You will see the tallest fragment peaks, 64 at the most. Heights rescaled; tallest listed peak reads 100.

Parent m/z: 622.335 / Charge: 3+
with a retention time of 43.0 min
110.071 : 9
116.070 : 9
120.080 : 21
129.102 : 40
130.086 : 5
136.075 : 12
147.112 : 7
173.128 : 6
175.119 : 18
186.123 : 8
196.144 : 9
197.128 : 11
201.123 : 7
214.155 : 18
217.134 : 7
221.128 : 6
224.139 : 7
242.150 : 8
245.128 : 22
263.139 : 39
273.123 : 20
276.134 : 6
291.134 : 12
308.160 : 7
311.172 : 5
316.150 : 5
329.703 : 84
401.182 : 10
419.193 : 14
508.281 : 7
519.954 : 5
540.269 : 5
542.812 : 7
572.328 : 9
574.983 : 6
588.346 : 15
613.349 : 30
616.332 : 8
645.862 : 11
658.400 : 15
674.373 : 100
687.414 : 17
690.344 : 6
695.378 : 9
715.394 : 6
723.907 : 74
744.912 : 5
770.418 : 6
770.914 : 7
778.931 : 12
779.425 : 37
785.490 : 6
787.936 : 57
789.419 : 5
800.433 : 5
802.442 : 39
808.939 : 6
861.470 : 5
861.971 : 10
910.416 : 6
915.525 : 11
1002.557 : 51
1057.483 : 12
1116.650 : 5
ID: [+42.0106]-TFQVGFKLEDVRVER (prob. 80%)
Observed mass: 1863.983 Da
Annotation: a1 116.070; F immonium 120.080; y1 175.119; a2 263.139; b2-H2O 273.123; internal-FQ 276.134; b2 291.134; y5++ 329.703; b3-H2O 401.182; b3 419.193; y8++ 508.281; y9++ 572.328; parent-H2O+++ 616.332; y10++ 645.862; y5 658.400; y11++ 674.373; y12-NH3++ 715.394; y12++ 723.907; y13-H2O++ 778.931; y13-NH3++ 779.425; y13++ 787.936; y14++ 861.470; y14++ iso1 861.971

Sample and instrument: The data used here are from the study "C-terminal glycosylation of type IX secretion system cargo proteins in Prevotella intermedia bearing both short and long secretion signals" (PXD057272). The origin of the sample is Prevotella intermedia ATCC 25611 = DSM 20706. The sample: strain: ATCC 25611; medium: brain-heart infusion and tryptic soy broth with hemin, vitamin K and cysteine; time: 24 h growth. The protein sample was treated with trypsin for digestion. MS used: Orbitrap Fusion Lumos.